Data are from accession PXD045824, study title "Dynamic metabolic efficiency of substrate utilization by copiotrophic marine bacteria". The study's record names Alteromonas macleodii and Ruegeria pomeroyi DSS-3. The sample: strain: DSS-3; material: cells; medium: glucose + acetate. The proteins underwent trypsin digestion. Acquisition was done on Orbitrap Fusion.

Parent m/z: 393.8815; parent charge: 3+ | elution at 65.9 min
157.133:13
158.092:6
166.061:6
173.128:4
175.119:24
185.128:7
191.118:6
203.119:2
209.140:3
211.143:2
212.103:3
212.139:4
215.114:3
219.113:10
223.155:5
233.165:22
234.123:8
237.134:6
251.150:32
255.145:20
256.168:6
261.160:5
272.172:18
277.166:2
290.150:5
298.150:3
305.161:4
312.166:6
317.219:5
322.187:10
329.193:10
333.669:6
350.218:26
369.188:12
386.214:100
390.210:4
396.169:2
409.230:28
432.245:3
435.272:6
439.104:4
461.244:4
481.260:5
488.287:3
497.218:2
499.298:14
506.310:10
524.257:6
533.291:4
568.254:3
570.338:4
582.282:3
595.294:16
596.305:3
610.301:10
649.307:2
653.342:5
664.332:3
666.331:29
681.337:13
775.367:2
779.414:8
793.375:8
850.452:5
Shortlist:
* LHVMEALGGPR: 0.99
Backbone bonds with an ion: 9 of 10
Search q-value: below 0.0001
Source protein: Precorrin-6Y C5,15-methyltransferase (Decarboxylating) (cobL, Q5LPH9)
Location: 172-182
Protein's organism: Ruegeria pomeroyi
Neutral mass: 1178.623 Da
Residues the ladder does not order: L1-H2
Matched peaks: 157.133: internal AL-CO | 158.092: y1-NH3 | 175.119: y1 | 185.128: internal AL | 209.140: internal HV-CO | 212.103: internal GGP | 223.155: a2 | 237.134: internal HV | 251.150: b2 | 255.145: y2-NH3 | 272.172: y2 | 312.166: y3-NH3 | 329.193: y3 | 350.218: b3 | 369.188: y4-NH3 | 386.214: y4 | 481.260: b4 | 497.218: internal HVME | 499.298: y5 | 570.338: y6 | 610.301: b5 | 653.342: a6 | 681.337: b6